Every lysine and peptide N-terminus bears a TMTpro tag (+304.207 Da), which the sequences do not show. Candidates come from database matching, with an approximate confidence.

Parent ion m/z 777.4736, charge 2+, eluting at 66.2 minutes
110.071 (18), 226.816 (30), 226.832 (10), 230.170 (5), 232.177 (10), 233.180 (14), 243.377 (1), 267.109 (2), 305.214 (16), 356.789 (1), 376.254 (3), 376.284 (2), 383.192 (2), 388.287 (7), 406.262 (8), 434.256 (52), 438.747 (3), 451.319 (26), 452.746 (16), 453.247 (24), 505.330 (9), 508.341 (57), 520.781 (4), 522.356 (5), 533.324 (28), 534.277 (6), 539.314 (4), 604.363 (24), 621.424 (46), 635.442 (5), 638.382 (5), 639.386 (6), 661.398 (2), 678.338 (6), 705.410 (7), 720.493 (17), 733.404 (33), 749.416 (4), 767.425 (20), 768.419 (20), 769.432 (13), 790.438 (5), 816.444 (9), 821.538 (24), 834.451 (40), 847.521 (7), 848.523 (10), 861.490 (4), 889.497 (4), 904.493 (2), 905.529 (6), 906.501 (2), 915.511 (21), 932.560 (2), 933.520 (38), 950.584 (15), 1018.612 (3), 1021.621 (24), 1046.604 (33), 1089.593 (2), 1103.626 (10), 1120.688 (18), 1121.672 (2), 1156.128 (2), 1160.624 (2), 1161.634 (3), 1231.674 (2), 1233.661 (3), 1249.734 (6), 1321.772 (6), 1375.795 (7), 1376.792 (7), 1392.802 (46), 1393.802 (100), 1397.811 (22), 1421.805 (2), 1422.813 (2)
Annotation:
mz,ion
305.214,intact tag
406.262,a1
434.256,b1
451.319,y1
505.330,a2
508.341,y2
533.324,b2
604.363,b3
621.424,y3
705.410,a4
720.493,y4
733.404,b4
816.444,b5-H2O
821.538,y5
834.451,b5
905.529,a6
915.511,b6-H2O
933.520,b6
950.584,y6
1018.612,a7
1021.621,y7
1046.604,b7
1103.626,b8
1120.688,y8
Best match: EVAETVLGK [99%]
Modifications: only the fixed ones; Chemical formula: C57[13C]14H122N12[15N]4O21; Calculated monoisotopic mass: 1552.9322 Da; Intensity explained: 53%; Bond coverage: 8 of 8; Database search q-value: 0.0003; Observed mass: 1552.933 Da
Probable second peptide in the scan: AYVEHYIQGDPDLAK, 3+, precursor 776.42. Ions: y2 522.356, b2 539.314, y3 635.442, b3 638.382, b4 767.425, y5 847.521

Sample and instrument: Enzyme: trypsin. Spectra from Orbitrap Fusion Lumos.